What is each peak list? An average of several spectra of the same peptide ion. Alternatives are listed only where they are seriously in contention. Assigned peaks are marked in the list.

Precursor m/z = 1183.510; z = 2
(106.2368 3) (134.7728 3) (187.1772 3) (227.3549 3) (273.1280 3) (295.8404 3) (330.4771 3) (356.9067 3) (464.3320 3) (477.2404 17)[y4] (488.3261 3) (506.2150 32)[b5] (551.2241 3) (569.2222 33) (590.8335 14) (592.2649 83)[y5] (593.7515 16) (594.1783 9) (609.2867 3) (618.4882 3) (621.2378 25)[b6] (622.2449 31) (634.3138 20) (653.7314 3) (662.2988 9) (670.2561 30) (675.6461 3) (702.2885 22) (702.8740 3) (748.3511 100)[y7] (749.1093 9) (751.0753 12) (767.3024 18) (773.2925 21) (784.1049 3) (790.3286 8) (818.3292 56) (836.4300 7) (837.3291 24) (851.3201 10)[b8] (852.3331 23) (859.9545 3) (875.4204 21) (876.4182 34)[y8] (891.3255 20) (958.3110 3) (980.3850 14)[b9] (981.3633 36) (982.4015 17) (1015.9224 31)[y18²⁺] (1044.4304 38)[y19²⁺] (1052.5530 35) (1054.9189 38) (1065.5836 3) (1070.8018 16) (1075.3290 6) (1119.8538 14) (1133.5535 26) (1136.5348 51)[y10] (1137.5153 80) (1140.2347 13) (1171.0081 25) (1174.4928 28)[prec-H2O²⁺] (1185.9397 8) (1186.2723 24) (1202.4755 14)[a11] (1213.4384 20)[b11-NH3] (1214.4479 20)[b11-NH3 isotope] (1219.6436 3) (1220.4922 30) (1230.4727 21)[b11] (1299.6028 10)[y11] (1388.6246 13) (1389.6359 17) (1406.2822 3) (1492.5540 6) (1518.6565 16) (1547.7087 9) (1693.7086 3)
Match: YN(deam)GGLDTEESYPYQGVN(deam)GIC(cam)K, confident
Modified residues: deamidation on N2, deamidation on N17 and carbamidomethylation on C20 | Residues the ladder does not order: Y1-N2, G4-L5, T7-E8, P12-Y13, G15-V16, G18-K21

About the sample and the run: The sample was obtained from Zea mays. Fragmented using CID.